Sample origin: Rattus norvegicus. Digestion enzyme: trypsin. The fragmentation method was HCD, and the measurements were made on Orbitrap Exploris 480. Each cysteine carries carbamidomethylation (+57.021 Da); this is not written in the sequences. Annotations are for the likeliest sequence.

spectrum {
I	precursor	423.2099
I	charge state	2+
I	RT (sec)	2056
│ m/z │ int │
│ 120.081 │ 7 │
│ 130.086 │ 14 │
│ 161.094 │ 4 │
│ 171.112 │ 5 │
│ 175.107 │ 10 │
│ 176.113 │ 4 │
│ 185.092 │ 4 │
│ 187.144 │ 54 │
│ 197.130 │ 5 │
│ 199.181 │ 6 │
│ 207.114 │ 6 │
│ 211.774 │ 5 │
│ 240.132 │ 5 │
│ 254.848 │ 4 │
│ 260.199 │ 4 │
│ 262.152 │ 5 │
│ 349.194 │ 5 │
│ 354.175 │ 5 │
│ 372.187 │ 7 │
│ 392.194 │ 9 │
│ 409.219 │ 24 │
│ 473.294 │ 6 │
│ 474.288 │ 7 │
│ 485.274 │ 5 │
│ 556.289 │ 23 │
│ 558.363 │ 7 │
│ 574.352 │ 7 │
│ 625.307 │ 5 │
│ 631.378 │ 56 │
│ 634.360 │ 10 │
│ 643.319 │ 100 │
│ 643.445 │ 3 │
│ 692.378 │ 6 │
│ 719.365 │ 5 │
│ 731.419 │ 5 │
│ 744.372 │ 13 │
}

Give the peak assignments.
* 643.319 = y5
* 409.219 = y3
* 556.289 = y4
* 744.372 = y6
* 175.107 = a2
* 392.194 = y3-NH3
* 120.081 = immonium F
* 262.152 = y2
* 625.307 = y5-H2O
* 185.092 = b2-H2O

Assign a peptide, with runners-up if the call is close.
TTSFFSR (almost certain)

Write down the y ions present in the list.
y2, y3, y4, y5 and y6.

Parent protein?
FERM domain-containing protein 8 (Frmd8, Q5U2R3), residues 438 to 444 (other genes whose proteins hold it: 1).